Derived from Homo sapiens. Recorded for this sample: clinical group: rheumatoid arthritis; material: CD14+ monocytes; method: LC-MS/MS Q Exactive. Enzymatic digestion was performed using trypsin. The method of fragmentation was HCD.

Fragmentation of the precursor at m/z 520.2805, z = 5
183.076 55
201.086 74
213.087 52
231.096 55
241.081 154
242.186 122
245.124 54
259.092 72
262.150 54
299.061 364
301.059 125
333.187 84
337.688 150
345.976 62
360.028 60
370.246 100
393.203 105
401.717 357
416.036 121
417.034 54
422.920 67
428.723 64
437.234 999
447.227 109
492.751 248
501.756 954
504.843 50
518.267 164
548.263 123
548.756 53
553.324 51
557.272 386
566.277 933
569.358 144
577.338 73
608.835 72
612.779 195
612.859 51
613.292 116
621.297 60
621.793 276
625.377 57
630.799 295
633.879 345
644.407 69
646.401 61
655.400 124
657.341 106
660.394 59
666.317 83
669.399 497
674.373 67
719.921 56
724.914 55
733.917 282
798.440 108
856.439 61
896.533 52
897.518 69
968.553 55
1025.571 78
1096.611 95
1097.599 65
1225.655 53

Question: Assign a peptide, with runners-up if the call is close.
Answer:
1) LKQLKRQLEEAEEEAQRANASR - 0.99

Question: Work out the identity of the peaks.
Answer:
262.15,y2
333.19,y3
447.23,y4
518.27,y5
674.37,y6
337.69,y6++
401.72,y7++
437.23,y8++
501.76,y9++
566.28,y10++
630.80,y11++
666.32,y12++
242.19,b2
370.25,b3
569.36,b9++
633.88,b10++
422.92,b10+++
669.40,b11++
733.92,b12++
798.44,b13++
245.12,y2-NH3
657.34,y6-NH3
393.20,y7-NH3++
856.44,y8-NH3
428.72,y8-NH3++
492.75,y9-H2O++
557.27,y10-H2O++
621.79,y11-H2O++
660.39,b11-H2O++
724.91,b12-H2O++
183.08,EA-H2O internal
201.09,EA internal
231.10,EE-CO internal
241.08,EE-H2O internal
259.09,EE internal

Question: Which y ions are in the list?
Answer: y2, y3, y4, y5, y6, y7, y8, y9, y10, y11 and y12.

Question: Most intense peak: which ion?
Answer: At m/z 437.234 the ion is y8++, which denotes the last 8 residues (AQRANASR), charge 2+.

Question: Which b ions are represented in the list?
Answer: b2, b3, b9, b10, b11, b12 and b13.